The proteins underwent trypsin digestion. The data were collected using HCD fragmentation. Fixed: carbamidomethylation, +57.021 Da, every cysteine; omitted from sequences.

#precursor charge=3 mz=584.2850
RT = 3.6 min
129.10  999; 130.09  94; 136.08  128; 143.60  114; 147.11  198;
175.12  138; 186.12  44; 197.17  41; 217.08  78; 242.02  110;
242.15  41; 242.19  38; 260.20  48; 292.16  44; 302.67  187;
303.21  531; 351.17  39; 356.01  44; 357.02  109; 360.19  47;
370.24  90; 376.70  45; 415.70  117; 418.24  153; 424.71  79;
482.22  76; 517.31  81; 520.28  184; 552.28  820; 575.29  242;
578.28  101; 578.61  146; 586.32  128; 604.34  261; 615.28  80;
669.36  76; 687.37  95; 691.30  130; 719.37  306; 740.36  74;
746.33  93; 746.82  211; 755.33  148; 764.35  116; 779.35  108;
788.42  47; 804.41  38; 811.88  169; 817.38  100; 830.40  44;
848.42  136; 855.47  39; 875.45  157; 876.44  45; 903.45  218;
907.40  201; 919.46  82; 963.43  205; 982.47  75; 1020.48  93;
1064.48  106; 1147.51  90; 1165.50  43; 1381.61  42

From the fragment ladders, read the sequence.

Precursor record: m/z 584.2850 | charge 3+ | neutral mass 1749.833 Da.

y-ion series, C-terminus onward, starting at 19.018 (water plus a proton):
y1 175.12: +156.10 = R
y2 303.21: +128.09 = K
y3 418.24: +115.03 = D
y4 517.31: +99.07 = V
y5 604.34: +87.03 = S
y6 719.37: +115.03 = D
y7 848.42: +129.05 = E
y8 963.43: +115.01 = D
y9 1064.48: +101.05 = T
y(n) 1381.61: +317.13 = a mass that would fit M + W
Step from the last y ion to MH+: 369.23 = unidentified residues

b series, reading in from the N-terminus, initial value a proton (1.007):
b2 242.19: +241.18 = a mass that would fit K + L/I
b3 370.24: +128.05 = Q
b5 586.32: +216.08 = a mass that would fit D + T, or E + S
b6 687.37: +101.05 = T
b7 788.42: +101.05 = T
b8 903.45: +115.03 = D
b10 1147.51: +244.06 = a mass that would fit D + E

So far the sequence reads [241.18 Da]Q[216.08 Da]TTDEDSVDKR, with masses in place of the unread parts.

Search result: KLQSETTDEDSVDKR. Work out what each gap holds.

241.18 Da is KL, whose residues add up to 241.179.
216.08 Da is SE, whose residues add up to 216.075.
Peptide mass: 1749.838 Da (calculated).

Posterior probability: 99%
Peaks accounted for: y1 at 175.12; y2 at 303.21; y3 at 418.24; y4 at 517.31; y5 at 604.34; y5 2+ at 302.67; y6 at 719.37; y6 2+ at 360.19; y7 at 848.42; y7 2+ at 424.71; y8 at 963.43; y8 2+ at 482.22; y9 at 1064.48; y12 at 1381.61; y12 2+ at 691.30; y13 2+ at 755.33; y14 2+ at 811.88; b2 at 242.19; b3 at 370.24; b5 at 586.32; b6 at 687.37; b7 at 788.42; b8 at 903.45; b10 at 1147.51; y2-NH3 2+ at 143.60; y7-H2O at 830.40; y7-H2O 2+ at 415.70; y13-H2O 2+ at 746.33; y13-NH3 2+ at 746.82; b6-H2O at 669.36; prec-H2O 3+ at 578.28; prec-NH3 3+ at 578.61; internal SE at 217.08; internal LQ at 242.15